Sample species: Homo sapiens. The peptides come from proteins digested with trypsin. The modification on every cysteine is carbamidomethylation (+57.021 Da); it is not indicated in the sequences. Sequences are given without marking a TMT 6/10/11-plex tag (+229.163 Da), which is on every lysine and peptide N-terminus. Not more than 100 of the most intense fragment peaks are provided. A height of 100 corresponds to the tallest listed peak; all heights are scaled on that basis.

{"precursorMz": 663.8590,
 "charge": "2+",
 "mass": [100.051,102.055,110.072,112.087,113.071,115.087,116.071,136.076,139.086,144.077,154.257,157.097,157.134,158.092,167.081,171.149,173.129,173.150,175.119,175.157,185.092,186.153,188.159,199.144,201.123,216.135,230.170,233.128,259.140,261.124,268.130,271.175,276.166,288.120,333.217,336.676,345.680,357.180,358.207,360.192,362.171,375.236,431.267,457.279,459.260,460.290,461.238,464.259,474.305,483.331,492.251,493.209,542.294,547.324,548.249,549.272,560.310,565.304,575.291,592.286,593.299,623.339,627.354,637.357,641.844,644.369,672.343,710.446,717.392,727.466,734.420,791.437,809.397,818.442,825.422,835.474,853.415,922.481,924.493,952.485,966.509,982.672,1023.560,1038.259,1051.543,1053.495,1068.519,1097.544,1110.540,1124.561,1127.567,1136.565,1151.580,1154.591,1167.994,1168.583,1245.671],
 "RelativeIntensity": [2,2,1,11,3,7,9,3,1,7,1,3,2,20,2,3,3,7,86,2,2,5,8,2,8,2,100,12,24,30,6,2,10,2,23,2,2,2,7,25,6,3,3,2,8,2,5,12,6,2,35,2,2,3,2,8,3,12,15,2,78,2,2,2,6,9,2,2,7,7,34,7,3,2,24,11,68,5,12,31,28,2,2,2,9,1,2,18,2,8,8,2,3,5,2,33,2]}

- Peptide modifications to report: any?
  No, there is none to report.

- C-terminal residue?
  The residue is arginine (R).

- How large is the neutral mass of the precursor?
  With 1.00728 as the proton mass, (m/z − 1.00728) × 2 = 1325.703 Da.

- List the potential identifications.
  MMTPYVVTR
Estimated probability: 99%

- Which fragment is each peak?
  175.119 = y(1), 276.166 = y(2), 375.236 = y(3), 474.305 = y(4), 734.420 = y(6), 835.474 = y(7), 966.509 = y(8), 492.251 = b(2), 593.299 = b(3), 853.415 = b(5), 952.485 = b(6), 1051.543 = b(7), 158.092 = y(1)-NH3, 259.140 = y(2)-NH3, 358.207 = y(3)-NH3, 457.279 = y(4)-NH3, 717.392 = y(6)-NH3, 818.442 = y(7)-NH3, 575.291 = b(3)-H2O, 672.343 = b(4)-H2O, 333.217 = a(1), 464.259 = a(2), 565.304 = a(3), 825.422 = a(5), 924.493 = a(6), 1023.560 = a(7), 171.149 = int VV-CO, 173.129 = int VT-CO, 199.144 = int VV, 201.123 = int VT, 233.128 = int PY-CO, 261.124 = int PY, 360.192 = int PYV, 362.171 = int TPY, 459.260 = int PYVV, 461.238 = int TPYV, 493.209 = int MTPY, 560.310 = int PYVVT, 112.087 = Imm-R-NH3, 136.076 = Imm-Y, 230.170 = intact tag